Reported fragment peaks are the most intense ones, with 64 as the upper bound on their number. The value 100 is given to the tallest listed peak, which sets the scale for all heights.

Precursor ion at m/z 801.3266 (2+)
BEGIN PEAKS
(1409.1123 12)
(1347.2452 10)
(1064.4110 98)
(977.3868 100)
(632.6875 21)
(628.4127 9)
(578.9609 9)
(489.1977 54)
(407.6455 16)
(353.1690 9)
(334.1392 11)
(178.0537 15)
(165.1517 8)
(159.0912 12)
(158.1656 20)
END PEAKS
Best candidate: YTSWSPMGC[+57.0215]DANGR
ID confidence: 0.60
Also possible: none close
Explained peaks: 977.3868 -> y9; 489.1977 -> y9^2; 1064.4110 -> y10 +S; 334.1392 -> b3-H2O; 159.0912 -> imm W

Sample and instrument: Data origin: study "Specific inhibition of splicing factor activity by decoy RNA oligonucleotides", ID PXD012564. The sample was taken from Homo sapiens. Sample conditions: strain: HEK293; material: nuclear extract; extract: biotinylated RNA oligonucleotide pull-down. Digestion protease: trypsin. Measurements were performed with Q Exactive as the instrument. These are deconvoluted peaks, so an ion of higher charge, the precursor included, can appear at its 1+ m/z.